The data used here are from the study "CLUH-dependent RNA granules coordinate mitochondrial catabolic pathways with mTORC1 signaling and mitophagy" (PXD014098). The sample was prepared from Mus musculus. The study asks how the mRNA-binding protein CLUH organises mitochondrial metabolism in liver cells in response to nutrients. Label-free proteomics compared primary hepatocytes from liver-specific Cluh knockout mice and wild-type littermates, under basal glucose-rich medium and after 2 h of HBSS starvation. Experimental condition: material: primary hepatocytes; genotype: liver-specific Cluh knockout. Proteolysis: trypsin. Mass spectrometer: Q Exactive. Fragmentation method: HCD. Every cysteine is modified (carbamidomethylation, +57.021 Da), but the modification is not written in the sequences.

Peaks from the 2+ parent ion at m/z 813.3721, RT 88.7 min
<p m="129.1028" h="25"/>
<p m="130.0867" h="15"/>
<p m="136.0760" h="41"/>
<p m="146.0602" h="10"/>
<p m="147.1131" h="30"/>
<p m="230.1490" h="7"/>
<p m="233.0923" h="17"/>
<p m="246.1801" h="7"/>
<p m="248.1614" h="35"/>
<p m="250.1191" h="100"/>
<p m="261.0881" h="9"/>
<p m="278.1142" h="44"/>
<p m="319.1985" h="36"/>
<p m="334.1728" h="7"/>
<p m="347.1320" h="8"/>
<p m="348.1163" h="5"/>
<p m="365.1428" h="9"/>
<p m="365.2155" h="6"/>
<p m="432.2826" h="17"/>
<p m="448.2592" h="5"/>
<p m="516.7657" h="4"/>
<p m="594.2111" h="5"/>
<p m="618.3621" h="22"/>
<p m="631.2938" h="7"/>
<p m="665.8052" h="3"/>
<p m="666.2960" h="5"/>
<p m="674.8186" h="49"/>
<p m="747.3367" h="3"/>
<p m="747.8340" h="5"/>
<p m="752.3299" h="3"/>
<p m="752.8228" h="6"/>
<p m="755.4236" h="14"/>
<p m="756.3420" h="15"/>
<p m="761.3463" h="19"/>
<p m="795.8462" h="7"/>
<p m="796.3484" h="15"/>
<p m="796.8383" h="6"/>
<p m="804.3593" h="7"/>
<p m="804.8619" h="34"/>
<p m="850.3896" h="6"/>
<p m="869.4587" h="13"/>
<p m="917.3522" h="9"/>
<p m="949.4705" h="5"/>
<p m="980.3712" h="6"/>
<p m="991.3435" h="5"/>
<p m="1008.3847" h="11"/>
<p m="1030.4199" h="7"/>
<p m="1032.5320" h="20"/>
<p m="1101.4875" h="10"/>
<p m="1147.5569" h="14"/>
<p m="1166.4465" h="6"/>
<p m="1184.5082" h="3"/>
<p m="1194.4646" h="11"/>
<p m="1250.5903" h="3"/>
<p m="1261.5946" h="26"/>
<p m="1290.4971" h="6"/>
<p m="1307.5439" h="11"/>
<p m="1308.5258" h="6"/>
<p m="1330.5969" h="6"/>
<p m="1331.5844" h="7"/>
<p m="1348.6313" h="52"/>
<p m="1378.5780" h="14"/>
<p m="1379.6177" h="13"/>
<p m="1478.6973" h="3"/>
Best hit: NYSNDYNHWLATK 0.99
Modified residues: none | Elemental formula: C73H100N20O23 | Monoisotopic mass: 1624.7270 Da | Error: +1.6 ppm | Matched intensity: 78% | Bond coverage: 12 of 12 | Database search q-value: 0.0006 | Protein: Carbamoyl-phosphate synthase [ammonia], mitochondrial (Cps1, Q8C196) | Protein's organism: Mus musculus
Marked peaks: {"129.1028": "y1-H2O+", "130.0867": "y1-NH3+", "136.0760": "imm Y", "147.1131": "y1+", "230.1490": "y2-H2O+", "248.1614": "y2+", "250.1191": "a2+", "261.0881": "b2-NH3+", "278.1142": "b2+", "319.1985": "y3+", "347.1320": "b3-H2O+", "348.1163": "b3-NH3+", "365.1428": "b3+", "432.2826": "y4+", "516.7657": "y8++", "594.2111": "b5+", "618.3621": "y5+", "631.2938": "y10++", "665.8052": "y11-H2O++", "674.8186": "y11++", "747.3367": "y12-H2O++", "747.8340": "y12-NH3++", "755.4236": "y6+", "756.3420": "y12++", "804.3593": "p-H2O++", "804.8619": "p-NH3++", "869.4587": "y7+", "991.3435": "b8-NH3+", "1008.3847": "b8+", "1032.5320": "y8+", "1147.5569": "y9+", "1194.4646": "b9+", "1261.5946": "y10+", "1307.5439": "b10+", "1348.6313": "y11+", "1378.5780": "b11+"}